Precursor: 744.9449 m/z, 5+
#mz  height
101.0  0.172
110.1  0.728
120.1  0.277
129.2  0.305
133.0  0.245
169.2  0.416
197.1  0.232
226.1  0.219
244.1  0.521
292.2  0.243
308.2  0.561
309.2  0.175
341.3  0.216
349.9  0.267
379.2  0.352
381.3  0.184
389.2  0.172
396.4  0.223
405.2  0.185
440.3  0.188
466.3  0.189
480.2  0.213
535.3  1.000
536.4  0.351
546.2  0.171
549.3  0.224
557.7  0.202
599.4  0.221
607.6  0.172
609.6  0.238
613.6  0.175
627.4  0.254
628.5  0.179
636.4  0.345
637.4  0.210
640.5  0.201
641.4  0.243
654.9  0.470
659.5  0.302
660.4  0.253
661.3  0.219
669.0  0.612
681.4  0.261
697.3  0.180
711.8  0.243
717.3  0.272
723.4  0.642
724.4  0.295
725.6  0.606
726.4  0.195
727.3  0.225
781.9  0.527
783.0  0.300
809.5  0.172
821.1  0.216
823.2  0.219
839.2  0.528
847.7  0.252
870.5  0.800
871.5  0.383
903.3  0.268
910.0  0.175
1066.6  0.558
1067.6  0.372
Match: LGHASTNQSDTSHLLNQTGGSSGEDC(+57.02)PVFSTPGHPK (prob. 99%)
PTMs: carbamidomethylation on C26 | Theoretical neutral mass: 3719.6870 Da | Error: +0.3 ppm | Explained intensity: 57% | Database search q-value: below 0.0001 | Order not shown by the fragments: L1-H3, T6-N7, S9-H13, T18-C26, P27-V28, P32-G33, P35-K36
Assignments: H immonium = 110.1; F immonium = 120.1; y1-H2O = 129.2; y2 = 244.1; b3 = 308.2; b7(2+) = 341.3; b4 = 379.2; y3 = 381.3; b8(2+) = 405.2; b5 = 466.3; y5 = 535.3; y5+i = 536.4; b6-H2O = 549.3; y6 = 636.4; b13(2+) = 669.0; b7 = 681.4; y7 = 723.4; y7+i = 724.4; b14(2+) = 725.6; b15(2+) = 781.9; b8 = 809.5; b16(2+) = 839.2; y8 = 870.5; y8+i = 871.5; b17(2+) = 903.3; y10 = 1066.6; y10+i = 1067.6

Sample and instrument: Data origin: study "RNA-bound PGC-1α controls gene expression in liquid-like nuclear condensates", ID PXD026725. Sample organism: Mus musculus. The peptides come from proteins digested with trypsin. Expect fragment mass errors of up to 0.5 m/z.